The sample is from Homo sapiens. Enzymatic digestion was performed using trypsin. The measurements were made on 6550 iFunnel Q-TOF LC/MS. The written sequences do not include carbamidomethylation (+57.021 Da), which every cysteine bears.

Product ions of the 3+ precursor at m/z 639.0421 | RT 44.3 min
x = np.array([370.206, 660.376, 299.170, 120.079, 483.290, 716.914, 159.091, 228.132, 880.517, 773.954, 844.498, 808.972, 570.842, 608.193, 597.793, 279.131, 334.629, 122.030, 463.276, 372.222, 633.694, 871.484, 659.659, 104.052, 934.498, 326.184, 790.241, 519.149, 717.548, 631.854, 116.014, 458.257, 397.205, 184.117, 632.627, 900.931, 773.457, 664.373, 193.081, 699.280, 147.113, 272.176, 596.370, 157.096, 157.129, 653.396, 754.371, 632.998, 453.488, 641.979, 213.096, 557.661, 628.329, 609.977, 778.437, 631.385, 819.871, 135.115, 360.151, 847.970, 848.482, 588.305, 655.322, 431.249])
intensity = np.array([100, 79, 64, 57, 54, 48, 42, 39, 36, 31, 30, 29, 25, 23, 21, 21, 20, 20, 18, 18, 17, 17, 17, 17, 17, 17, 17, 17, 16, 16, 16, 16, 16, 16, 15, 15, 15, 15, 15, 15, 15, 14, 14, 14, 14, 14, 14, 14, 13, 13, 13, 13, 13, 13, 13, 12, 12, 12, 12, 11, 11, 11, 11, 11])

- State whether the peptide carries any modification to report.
  Yes, it carries carbamylation on the N-terminus.

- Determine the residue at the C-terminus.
  K, that is, lysine.

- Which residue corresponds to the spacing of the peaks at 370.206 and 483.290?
  The observed gap, 113.084, agrees with the residue mass of leucine or isoleucine (L/I), 113.084.

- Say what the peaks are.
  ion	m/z
y1 +K	147.11
y4 +PGA	372.22
y12++	631.85
y13++ +G	660.38
y14++ +L	716.91
y15++ +I	773.46
y16++ +A	808.97
y17++ +A	844.50
b1 +[+43.0058]-L	157.10
b2 +A	228.13
b3 +A	299.17
b4 +A	370.21
b5 +I	483.29
b6 +L	596.37
b7 +G	653.40
y18-NH3++	871.48

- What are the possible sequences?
  1. [+43.0058]-LAAAILGGVDQIHIKPGAK, 90%

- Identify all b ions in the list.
  b1, b2, b3, b4, b5, b6 and b7.

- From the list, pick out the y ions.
  y1, y4, y12, y13, y14, y15, y16 and y17.

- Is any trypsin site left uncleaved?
  The peptide contains none.